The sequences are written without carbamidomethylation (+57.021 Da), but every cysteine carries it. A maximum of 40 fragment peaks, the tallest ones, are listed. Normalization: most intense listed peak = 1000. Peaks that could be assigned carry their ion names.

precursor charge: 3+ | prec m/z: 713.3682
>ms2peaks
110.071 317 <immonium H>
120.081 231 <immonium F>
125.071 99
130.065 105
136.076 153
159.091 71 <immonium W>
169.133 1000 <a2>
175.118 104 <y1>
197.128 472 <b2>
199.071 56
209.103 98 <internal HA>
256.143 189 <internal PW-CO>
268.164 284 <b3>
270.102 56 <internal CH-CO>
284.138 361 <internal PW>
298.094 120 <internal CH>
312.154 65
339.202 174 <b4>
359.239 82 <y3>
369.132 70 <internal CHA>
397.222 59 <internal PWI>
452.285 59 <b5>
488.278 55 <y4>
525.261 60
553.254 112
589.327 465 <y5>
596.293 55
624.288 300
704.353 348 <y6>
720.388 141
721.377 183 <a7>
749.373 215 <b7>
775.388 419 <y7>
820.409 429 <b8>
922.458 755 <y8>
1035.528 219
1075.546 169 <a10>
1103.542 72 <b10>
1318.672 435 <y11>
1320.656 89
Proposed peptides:
#1 PVAAICHAPWIFADTEIAR (0.99)
Elemental formula: C98H148N26O26S
Calculated mass: 2137.0779 Da
Precursor mass error: +2.3 ppm
Bonds covered: 14 of 18
Neutral mass: 2137.083 Da
Order not fixed by the main ion series: P1-V2, C6-H7, P9-W10, I17-A18

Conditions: The peptides come from proteins digested with trypsin. Instrument for these spectra: Q Exactive. Processing: isotope clusters collapsed and converted to charge 1; other peaks left as measured.